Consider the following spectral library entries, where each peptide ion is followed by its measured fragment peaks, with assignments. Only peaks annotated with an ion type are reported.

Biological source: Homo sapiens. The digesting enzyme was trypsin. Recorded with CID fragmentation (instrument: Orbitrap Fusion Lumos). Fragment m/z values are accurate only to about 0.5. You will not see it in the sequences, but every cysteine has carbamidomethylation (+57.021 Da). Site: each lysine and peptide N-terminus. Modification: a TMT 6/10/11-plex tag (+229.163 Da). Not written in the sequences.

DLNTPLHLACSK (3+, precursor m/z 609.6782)
345.25	2	b(1)
376.36	13	y(1)
377.39	2	y(1) M+1
463.43	17	y(2)
472.90	20	y(6)++
510.87	100	b(7)++
567.47	74	b(8)++
577.90	16	y(8)++
593.91	9	b(9)-H2O++
602.93	23	b(9)++
623.42	43	y(3)
624.34	4	y(3) M+1
655.42	3	b(4)-H2O
673.45	10	b(4)
682.92	10	b(10)++
694.46	79	y(4)
695.41	7	y(4) M+1
726.56	5	b(11)++
741.92	2	y(11)++
807.53	35	y(5)
808.48	4	y(5) M+1
883.61	45	b(6)
884.59	5	b(6) M+1
944.60	4	y(6)
1020.59	3	b(7)
Confidence in the match: secure, 99%

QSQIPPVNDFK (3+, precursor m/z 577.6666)
376.47	11	y(1) or y(4)++
392.36	3	b(5)++
440.80	3	b(6)++
490.38	7	b(7)++
514.74	10	y(7)-NH3++ or y(7)-H2O++
523.42	100	y(2)
604.88	2	b(9)++
638.44	5	y(3)
686.44	60	b(4)
752.46	9	y(4)
948.56	3	y(6)
979.58	3	b(7)
1045.62	3	y(7)
Confidence in the match: secure, 99%

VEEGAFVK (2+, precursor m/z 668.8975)
301.25	17	a(1)
329.28	29	b(1)
359.20	4	y(1)-NH3
376.34	100	y(1)
430.35	8	a(2)
458.34	44	b(2)
475.29	25	y(2)
559.42	10	a(3)
587.37	58	b(3)
588.48	14	b(3) M+1
622.46	30	y(3)
644.41	16	b(4)
659.89	27	precursor-H2O++
687.43	8	a(5)
693.48	11	y(4)
715.47	26	b(5)
750.54	69	y(5)
751.63	4	y(5) M+1
834.47	4	a(6)
861.55	8	y(6)-H2O
862.49	39	b(6)
879.58	46	y(6)
943.59	16	b(7)-H2O
961.59	61	b(7)
962.42	4	b(7) M+1
990.53	7	y(7)-H2O
1008.59	68	y(7)
1009.44	5	y(7) M+1
Confidence in the match: secure, 99%

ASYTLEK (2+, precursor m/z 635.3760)
273.21	17	a(1)
301.27	24	b(1)
376.30	70	y(1)
388.23	19	b(2)
505.36	30	y(2)
523.43	15	a(3)
533.41	17	b(3)-H2O
551.40	26	b(3)
618.57	42	y(3)
626.44	100	precursor-H2O++
652.40	19	b(4)
719.49	47	y(4)
765.50	23	b(5)
866.52	11	a(6)
882.60	26	y(5)
894.53	65	b(6)
969.60	62	y(6)
Confidence in the match: secure, 99%

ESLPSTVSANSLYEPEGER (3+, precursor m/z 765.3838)
361.25	3	y(3)
472.25	7	y(4)-H2O
515.84	10	b(8)++
542.41	19	b(9)-H2O++
551.36	3	b(9)++
559.35	30	b(3)
587.32	92	y(5)
588.34	8	y(5) M+1
608.38	9	b(10)++
642.89	41	b(11)-H2O++
651.94	49	b(11)++
699.46	100	b(12)-H2O++
708.50	18	b(12)++
716.38	64	y(6)
717.34	5	y(6) M+1
743.53	5	b(5)
781.15	15	b(13)-H2O++
790.05	34	b(13)++
826.53	5	b(6)-H2O
844.53	7	b(6)
845.69	15	b(14)-H2O++
854.54	21	b(14)++
861.33	3	y(7)-H2O
879.43	88	y(7)
880.45	8	y(7) M+1
943.61	52	b(7)
944.67	5	b(7) M+1
992.52	21	y(8)
993.61	3	y(8) M+1
1030.53	7	b(8)
1079.52	9	y(9)
1101.64	11	b(9)
1193.64	9	y(10)
1215.71	5	b(10)
1247.60	3	y(11)-NH3
1415.78	5	b(12)
Confidence in the match: secure, 99%

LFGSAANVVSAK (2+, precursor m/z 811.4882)
315.32	18	a(1)
343.30	47	b(1)
376.32	49	y(1)
447.34	27	y(2)
462.31	10	a(2)
490.33	47	b(2)
534.40	78	y(3)
547.39	18	b(3)
606.44	15	a(4)
633.45	79	y(4)
677.38	8	a(5)
705.46	51	b(5)
732.60	39	y(5)
776.50	44	b(6)
802.46	31	precursor-H2O++
846.61	39	y(6)
890.52	44	b(7)
917.63	58	y(7)
961.69	8	a(8)
988.65	40	y(8)
989.60	77	b(8)
1075.68	25	y(9)
1088.68	76	b(9)
1115.68	28	y(10)-NH3
1132.76	80	y(10)
1157.82	6	b(10)-H2O
1175.74	29	b(10)
1228.66	20	b(11)-H2O
1246.73	28	b(11)
1279.84	100	y(11)
Confidence in the match: secure, 99%